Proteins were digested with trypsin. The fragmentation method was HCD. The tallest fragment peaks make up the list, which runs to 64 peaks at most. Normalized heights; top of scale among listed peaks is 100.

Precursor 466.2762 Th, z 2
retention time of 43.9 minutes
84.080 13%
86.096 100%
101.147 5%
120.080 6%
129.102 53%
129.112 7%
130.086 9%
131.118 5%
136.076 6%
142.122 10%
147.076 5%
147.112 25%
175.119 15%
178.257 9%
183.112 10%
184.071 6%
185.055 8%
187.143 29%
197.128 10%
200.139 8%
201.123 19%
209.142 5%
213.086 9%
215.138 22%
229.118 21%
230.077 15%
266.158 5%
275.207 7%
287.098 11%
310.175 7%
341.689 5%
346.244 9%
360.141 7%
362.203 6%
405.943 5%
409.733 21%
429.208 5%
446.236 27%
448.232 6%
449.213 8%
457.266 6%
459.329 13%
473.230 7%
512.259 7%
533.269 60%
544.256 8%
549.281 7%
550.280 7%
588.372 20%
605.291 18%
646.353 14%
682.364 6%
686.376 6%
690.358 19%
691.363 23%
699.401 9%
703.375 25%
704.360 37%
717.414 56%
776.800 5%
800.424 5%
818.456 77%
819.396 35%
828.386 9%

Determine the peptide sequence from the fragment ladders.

Precursor at m/z 466.2762 and 2+, hence neutral mass 930.538 Da.

y ladder from the C-terminus, baseline water + proton = 19.018:
y1 147.112: +128.094 = K
y2 275.207: +128.095 = K
y3 346.244: +71.037 = A
y4 459.329: +113.085 = L/I
y5 588.372: +129.043 = E
y6 717.414: +129.042 = E
y7 818.456: +101.042 = T
MH+ - last y ion: 113.09 = L/I

Reading the b ions from the N-terminus, with a proton (1.007) as the start:
b2 215.138: +214.131 = maybe L/I + T; order not shown
b4 473.230: +258.092 = perhaps E + E

Record: peptide ITEELAKK, matched; mass 930.539 Da, calculated. The ladders do not distinguish L from I.

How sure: 99%
Peak labels: Imm-K-NH3 = 84.080; Imm-L/I = 86.096; y1-H2O = 129.102; y1-NH3 = 130.086; y1 = 147.112; a2 = 187.143; b2-H2O = 197.128; int. AK = 200.139; b2 = 215.138; y2 = 275.207; y3 = 346.244; int. TEE = 360.141; y7++ = 409.733; precursor-H2O++ = 457.266; y4 = 459.329; b4 = 473.230; y5 = 588.372; y6-H2O = 699.401; y6 = 717.414; y7 = 818.456